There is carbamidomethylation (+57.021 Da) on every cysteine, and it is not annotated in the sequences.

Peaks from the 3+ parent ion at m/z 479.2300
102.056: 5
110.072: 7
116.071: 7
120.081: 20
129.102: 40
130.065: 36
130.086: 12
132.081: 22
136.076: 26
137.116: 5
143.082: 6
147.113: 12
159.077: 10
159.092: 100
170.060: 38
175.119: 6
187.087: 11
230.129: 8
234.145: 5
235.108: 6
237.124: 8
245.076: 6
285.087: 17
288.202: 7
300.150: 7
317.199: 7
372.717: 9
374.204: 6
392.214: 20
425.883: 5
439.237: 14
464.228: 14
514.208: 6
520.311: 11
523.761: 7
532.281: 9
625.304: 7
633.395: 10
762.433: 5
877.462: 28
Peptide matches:
1) WDAWN(deam)ELKGTSK - 90%
PTMs: deamidation on N5
Elemental formula: C65H94N16O21
Monoisotopic mass: 1434.6779 Da
Cleavages seen: 9 of 11
Observed mass: 1434.668 Da
Residues the ladder does not order: D2-A3, G9-T10
Interpreted peaks: 147.113 [y1]; 234.145 [y2]; 392.214 [y4]; 520.311 [y5]; 633.395 [y6]; 317.199 [y6++]; 762.433 [y7]; 877.462 [y8]; 439.237 [y8++]; 532.281 [y9++]; 625.304 [y11++]; 129.102 [y1-H2O]; 130.086 [y1-NH3]; 374.204 [y4-H2O]; 372.717 [y7-H2O++]; 523.761 [y9-NH3++]; 159.077 [internal-GT]; 245.076 [internal-N(deam)E]; 102.056 [Imm-E]; 159.092 [Imm-W]

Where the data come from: The sample was sourced from Homo sapiens. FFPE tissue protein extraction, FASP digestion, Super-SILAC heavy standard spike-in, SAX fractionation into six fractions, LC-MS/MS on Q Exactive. Recorded for this sample: material: prostate tissue, formalin-fixed paraffin-embedded; method: Super-SILAC spike-in standard, SAX fractionation, Q Exactive; extract: whole cell protein extract, FASP digest. Digest: trypsin. These are HCD spectra.